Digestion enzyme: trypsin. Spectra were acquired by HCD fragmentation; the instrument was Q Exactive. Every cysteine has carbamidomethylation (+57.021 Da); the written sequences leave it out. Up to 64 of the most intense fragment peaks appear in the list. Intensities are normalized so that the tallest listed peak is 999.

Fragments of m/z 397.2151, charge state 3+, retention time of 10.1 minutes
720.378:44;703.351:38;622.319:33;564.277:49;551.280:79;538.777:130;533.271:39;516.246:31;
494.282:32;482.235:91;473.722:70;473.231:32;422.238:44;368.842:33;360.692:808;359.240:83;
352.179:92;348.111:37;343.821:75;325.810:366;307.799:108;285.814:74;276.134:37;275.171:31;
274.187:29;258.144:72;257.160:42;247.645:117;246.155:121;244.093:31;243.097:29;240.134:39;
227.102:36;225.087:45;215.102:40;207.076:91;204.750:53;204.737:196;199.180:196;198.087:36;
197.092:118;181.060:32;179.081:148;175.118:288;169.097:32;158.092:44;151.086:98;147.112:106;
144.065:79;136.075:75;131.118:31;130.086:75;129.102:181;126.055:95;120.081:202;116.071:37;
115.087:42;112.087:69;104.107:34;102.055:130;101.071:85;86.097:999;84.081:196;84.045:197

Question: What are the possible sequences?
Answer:
1) IIQDPEYRR [very high]

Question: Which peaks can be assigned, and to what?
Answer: immonium L/I (86.097); y5 2+ (360.692); y1 (175.118); immonium E-H2O (84.045); a2 (199.180); immonium E (102.055); y8 2+ (538.777); y3 2+ (247.645); y5-NH3 2+ (352.179); y7 2+ (482.235); immonium Q (101.071); immonium Y (136.075); y7-NH3 2+ (473.722); immonium R-NH3 (112.087); y5 (720.378); y1-NH3 (158.092); y5-NH3 (703.351); int. PE (227.102); y7-H2O 2+ (473.231); y3 (494.282); int. QD (244.093)

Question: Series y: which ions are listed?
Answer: y1, y3, y5, y7 and y8.

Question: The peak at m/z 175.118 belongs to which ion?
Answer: Ion: y1. m/z: 175.118. Corresponds to the last residue (R), charge 1+.